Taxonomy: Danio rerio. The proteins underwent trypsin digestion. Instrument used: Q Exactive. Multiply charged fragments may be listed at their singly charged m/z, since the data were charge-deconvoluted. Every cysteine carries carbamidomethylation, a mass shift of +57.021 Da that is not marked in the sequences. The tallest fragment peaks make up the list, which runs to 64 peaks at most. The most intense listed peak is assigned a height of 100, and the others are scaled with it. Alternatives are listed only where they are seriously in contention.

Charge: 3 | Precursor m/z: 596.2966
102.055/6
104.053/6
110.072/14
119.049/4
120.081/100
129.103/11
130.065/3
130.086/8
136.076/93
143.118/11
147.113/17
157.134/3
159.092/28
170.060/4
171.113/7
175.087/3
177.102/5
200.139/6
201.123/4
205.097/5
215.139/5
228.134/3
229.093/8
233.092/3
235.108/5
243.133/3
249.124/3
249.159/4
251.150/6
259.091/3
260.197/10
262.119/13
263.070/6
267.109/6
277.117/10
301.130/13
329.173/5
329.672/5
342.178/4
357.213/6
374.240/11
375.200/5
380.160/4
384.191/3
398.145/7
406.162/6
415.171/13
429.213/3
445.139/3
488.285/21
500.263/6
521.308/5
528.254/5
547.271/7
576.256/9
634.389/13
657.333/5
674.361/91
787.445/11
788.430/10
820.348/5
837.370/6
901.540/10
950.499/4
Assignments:
F immonium: 120.08
Y immonium: 136.08
y5: 674.36
W immonium: 159.09
y4: 488.29
y1: 147.11
internal WN: 301.13
internal WNN: 415.17
internal FN: 262.12
y3: 374.24
y6: 787.45
y1-H2O: 129.10
a2: 143.12
y2: 260.20
internal FE: 277.12
y1-NH3: 130.09
internal NN: 229.09
b2: 171.11
E immonium: 102.06
internal FEE: 406.16
y3-NH3: 357.21
b7: 837.37
internal NI-CO: 200.14
internal GF: 205.10
internal LWNN: 528.25
b7-NH3: 820.35
y5-NH3²⁺: 329.17
internal GF-CO: 177.10
y5-NH3: 657.33
y7: 950.50
internal NNI: 342.18
b4-H2O: 429.21
internal EE: 259.09
internal NI: 228.13
internal FE-CO: 249.12
Top candidate: LGFEEFNYLWNNIK, secure
Elemental formula: C86H119N19O23
Matched intensity: 77%
Bonds covered: 8 of 13
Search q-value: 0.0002
Protein match: Calpain small subunit 1b isoform X1 (capns1b, B3DFQ1)
Protein's organism: Danio rerio
Observed mass: 1785.868 Da
Order not shown by the fragments: L1-G2, F3-N7